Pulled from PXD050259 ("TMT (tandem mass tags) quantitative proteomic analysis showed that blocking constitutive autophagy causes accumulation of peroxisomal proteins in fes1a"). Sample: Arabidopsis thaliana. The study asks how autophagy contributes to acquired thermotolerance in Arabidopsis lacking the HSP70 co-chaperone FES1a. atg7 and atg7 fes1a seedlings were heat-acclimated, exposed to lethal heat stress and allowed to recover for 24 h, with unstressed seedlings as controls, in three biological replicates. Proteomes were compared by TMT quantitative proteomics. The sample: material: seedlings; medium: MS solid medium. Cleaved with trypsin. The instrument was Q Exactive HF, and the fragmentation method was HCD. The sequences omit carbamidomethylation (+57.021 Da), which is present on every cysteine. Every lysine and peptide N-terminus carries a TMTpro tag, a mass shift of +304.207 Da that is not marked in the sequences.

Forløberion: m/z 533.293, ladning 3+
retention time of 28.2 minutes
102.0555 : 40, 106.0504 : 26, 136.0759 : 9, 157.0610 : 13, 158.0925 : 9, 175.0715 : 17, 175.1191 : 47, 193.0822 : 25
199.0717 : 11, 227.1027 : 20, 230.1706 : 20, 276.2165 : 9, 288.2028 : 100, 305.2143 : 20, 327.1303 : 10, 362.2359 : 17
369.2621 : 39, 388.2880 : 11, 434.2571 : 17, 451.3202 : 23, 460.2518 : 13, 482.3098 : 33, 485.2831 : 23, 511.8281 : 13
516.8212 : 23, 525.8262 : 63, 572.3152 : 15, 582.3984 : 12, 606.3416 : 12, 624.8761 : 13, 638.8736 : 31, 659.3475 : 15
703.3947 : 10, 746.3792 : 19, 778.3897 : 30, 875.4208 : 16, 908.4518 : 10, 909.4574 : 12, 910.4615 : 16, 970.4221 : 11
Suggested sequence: KPESPEESS (98%)
Modifications: only the fixed ones; Theoretical neutral mass: 1596.8492 Da; Explained intensity: 37%; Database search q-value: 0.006; Observed mass: 1596.857 Da; Order taken from the database: P2-E3, P5-E6
Fragment assignments:
ion	m/z
immonium E	102.0555
y1	106.0504
y2-H2O	175.0715
y2	193.0822
intact tag	305.2143
b1^2+	369.2621
b3^2+	482.3098
b4-H2O^2+	516.8212
b4^2+	525.8262
b6^2+	638.8736
b7^2+	703.3947